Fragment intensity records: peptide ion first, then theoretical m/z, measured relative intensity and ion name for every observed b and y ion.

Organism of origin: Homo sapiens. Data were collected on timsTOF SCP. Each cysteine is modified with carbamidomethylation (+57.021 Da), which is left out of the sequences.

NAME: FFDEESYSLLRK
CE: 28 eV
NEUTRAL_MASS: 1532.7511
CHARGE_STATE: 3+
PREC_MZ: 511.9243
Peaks
410.171   48 = b(3);
416.298   46 = y(3);
433.758   69 = y(7)++;
498.280   100 = y(8)++;
529.382   26 = y(4);
539.214   46 = b(4);
562.801   72 = y(9)++;
616.414   89 = y(5);
620.314   69 = y(10)++;
693.849   68 = y(11)++;
694.330   54 = b(11)++;
779.477   28 = y(6);
866.509   34 = y(7);
995.552   27 = y(8);
1124.595   26 = y(9);
1239.622   26 = y(10)
$$$$

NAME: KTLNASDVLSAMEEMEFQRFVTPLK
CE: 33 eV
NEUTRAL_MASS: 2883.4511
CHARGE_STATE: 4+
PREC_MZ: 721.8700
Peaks
415.224   71 = b(8)++;
568.335   4 = y(9)++;
730.373   24 = b(7);
762.898   59 = y(12)++;
829.441   16 = b(8);
892.939   47 = y(14)++;
942.525   32 = b(9);
971.974   100 = y(16)++;
1135.662   4 = y(9)
$$$$

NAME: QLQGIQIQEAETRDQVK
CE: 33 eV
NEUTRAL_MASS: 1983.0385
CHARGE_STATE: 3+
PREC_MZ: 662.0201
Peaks
242.150   36 = b(2);
370.208   55 = b(3);
374.240   36 = y(3);
473.751   74 = y(8)++;
602.302   62 = y(10)++;
645.368   59 = y(5);
658.844   70 = y(11)++;
668.373   26 = b(6);
722.873   65 = y(12)++;
746.416   31 = y(6);
779.415   100 = y(13)++;
805.910   21 = b(14)++;
807.926   56 = y(14)++;
871.955   66 = y(15)++;
875.458   17 = y(7);
909.515   44 = b(8);
928.497   36 = y(16)++;
946.495   40 = y(8);
1075.538   21 = y(9);
1203.596   37 = y(10)
$$$$